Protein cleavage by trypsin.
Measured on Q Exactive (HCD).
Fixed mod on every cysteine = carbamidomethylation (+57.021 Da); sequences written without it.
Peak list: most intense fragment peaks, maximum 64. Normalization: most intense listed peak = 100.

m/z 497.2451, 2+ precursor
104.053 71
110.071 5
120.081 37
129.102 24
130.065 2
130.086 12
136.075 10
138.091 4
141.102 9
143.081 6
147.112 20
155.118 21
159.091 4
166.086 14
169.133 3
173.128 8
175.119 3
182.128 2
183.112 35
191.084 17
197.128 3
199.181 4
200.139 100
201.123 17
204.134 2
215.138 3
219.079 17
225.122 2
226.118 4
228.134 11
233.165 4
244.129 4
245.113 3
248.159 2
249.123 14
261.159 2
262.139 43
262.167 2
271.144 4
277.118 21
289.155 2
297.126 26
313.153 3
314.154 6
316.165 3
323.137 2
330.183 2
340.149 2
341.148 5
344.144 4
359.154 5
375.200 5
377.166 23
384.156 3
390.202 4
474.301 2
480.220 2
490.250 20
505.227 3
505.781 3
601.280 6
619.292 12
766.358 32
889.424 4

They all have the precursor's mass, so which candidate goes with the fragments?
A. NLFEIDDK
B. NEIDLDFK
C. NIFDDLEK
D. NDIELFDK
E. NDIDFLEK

A. The number of matched b and y ions is 8 for A, 1 for B, 5 for C, 2 for D and 1 for E.

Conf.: confident
Assigned peaks: a2 200.139 | y2 262.139 | immonium F 120.081 | y6 766.358 | y1-H2O 129.102 | y3 377.166 | int FE 277.118 | y1 147.112 | y4 490.250 | int FE-CO 249.123 | y5 619.292 | y1-NH3 130.086 | b2 228.134 | y5-H2O 601.280 | b3 375.200 | y3-H2O 359.154 | y2-H2O 244.129 | int IDD 344.144 | int LFE 390.202 | int LF-CO 233.165 | y2-NH3 245.113 | int FEID 505.227 | int LF 261.159